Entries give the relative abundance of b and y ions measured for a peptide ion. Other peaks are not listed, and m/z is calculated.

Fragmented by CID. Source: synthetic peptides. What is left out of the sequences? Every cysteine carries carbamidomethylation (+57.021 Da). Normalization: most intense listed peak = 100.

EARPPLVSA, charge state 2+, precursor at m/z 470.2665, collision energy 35
425.743 ... 100 b8 2+
763.446 ... 87 b7
177.087 ... 74 y2
357.188 ... 23 b3
382.227 ... 14 b7 2+
276.155 ... 13 y3
664.378 ... 12 b6
583.345 ... 10 y6
370.227 ... 3 y7 2+
850.478 ... 3 b8
201.087 ... 2 b2
739.446 ... 2 y7
454.241 ... 1 b4

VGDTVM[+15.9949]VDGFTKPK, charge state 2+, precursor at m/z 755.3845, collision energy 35
677.398 ... 100 y6
1038.529 ... 76 y9
792.425 ... 52 y7
891.493 ... 40 y8
833.371 ... 36 b8
619.276 ... 32 b6
620.377 ... 32 y5
1266.604 ... 32 b12
244.166 ... 24 y2
705.850 ... 20 y13 2+
1137.597 ... 20 y10
373.172 ... 16 b4
718.344 ... 16 b7
1138.509 ... 16 b11
372.261 ... 12 y3
472.240 ... 12 b5
473.308 ... 12 y4
272.124 ... 8 b3
1037.461 ... 8 b10
682.332 ... 4 b13 2+

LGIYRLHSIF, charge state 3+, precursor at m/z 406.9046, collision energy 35
553.311 ... 100 y9 2+
470.772 ... 54 b8 2+
527.314 ... 49 b9 2+
524.801 ... 31 y8 2+
166.086 ... 28 y1
427.256 ... 11 b7 2+
468.259 ... 8 y7 2+
171.113 ... 4 b2
279.170 ... 2 y2
308.676 ... 2 y5 2+
366.202 ... 2 y3
386.727 ... 2 y6 2+
358.726 ... 1 b6 2+
503.261 ... 1 y4

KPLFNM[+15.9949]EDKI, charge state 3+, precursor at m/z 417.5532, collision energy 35
374.197 ... 100 b6 2+
504.266 ... 61 y4
560.279 ... 55 b9 2+
438.718 ... 49 b7 2+
375.224 ... 43 y3
326.155 ... 27 y5 2+
486.307 ... 27 b4
513.252 ... 22 y8 2+
226.155 ... 18 b2
383.176 ... 18 y6 2+
561.779 ... 16 y9 2+
600.350 ... 16 b5
339.239 ... 14 b3
456.710 ... 14 y7 2+
132.102 ... 8 y1
260.197 ... 8 y2
300.679 ... 6 b5 2+
651.302 ... 6 y5
252.637 ... 4 y4 2+
496.231 ... 4 b8 2+
243.657 ... 2 b4 2+
747.386 ... 2 b6

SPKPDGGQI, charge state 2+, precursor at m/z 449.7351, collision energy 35
384.188 ... 100 b8 2+
767.368 ... 45 b8
639.310 ... 9 b7
586.283 ... 8 y6
313.187 ... 7 b3
406.219 ... 6 y8 2+
132.102 ... 4 y1
525.267 ... 4 b5
582.288 ... 4 b6
714.378 ... 4 y7
185.092 ... 3 b2
260.160 ... 3 y2
320.158 ... 2 b7 2+
357.693 ... 2 y7 2+
374.203 ... 2 y4

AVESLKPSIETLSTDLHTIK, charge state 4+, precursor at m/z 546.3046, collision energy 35
671.369 ... 100 y18 3+
629.338 ... 12 y11 2+
628.366 ... 6 b6
171.113 ... 2 b2
457.751 ... 2 y8 2+
518.951 ... 2 y14 3+
561.649 ... 2 y15 3+
564.817 ... 2 y10 2+
599.344 ... 2 y16 3+
777.922 ... 2 y14 2+

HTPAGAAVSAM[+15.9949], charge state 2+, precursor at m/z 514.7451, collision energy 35
705.368 ... 100 b8
324.122 ... 72 y3
423.191 ... 40 y4
863.437 ... 39 b10
166.053 ... 27 y1
494.228 ... 27 y5
792.400 ... 20 b9
535.262 ... 19 b6
606.299 ... 19 b7
237.090 ... 15 y2
407.204 ... 7 b4
432.222 ... 6 b10 2+
622.286 ... 5 y7
790.376 ... 5 y9
353.188 ... 4 b8 2+
239.114 ... 3 b2
464.225 ... 3 b5
565.265 ... 2 y6
396.704 ... 1 b9 2+

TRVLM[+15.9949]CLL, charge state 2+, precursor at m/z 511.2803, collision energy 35
445.733 ... 100 b7 2+
617.344 ... 12 b5
890.459 ... 10 b7
405.217 ... 8 y3
470.309 ... 7 b4
777.375 ... 7 b6
552.252 ... 6 y4
764.404 ... 6 y6
389.191 ... 5 b6 2+
258.156 ... 4 b2
245.186 ... 2 y2

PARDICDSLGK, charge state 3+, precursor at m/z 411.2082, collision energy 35
567.782 ... 100 y10 2+
519.277 ... 52 y5
404.250 ... 39 y4
220.616 ... 33 b4 2+
440.225 ... 28 b4
532.264 ... 25 y9 2+
553.309 ... 22 b5
679.308 ... 21 y6
458.203 ... 18 b8 2+
357.174 ... 17 b6 2+
204.134 ... 15 y2
277.158 ... 14 b5 2+
543.256 ... 12 b10 2+
317.218 ... 10 y3
147.113 ... 8 y1
915.399 ... 8 b8
340.158 ... 7 y6 2+
396.700 ... 7 y7 2+
792.392 ... 7 y7
325.198 ... 5 b3
414.687 ... 5 b7 2+
163.103 ... 4 b3 2+
514.745 ... 4 b9 2+
169.097 ... 3 b2
713.340 ... 3 b6
260.142 ... 2 y5 2+
828.367 ... 2 b7
202.629 ... 1 y4 2+

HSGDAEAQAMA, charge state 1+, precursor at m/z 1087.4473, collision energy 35
998.400 ... 100 b10
867.359 ... 64 b9
796.322 ... 40 b8
597.226 ... 15 b6
668.263 ... 14 b7
950.388 ... 5 y10
397.147 ... 4 b4
691.308 ... 3 y7
468.184 ... 2 b5
491.228 ... 2 y5
863.356 ... 2 y9
620.271 ... 1 y6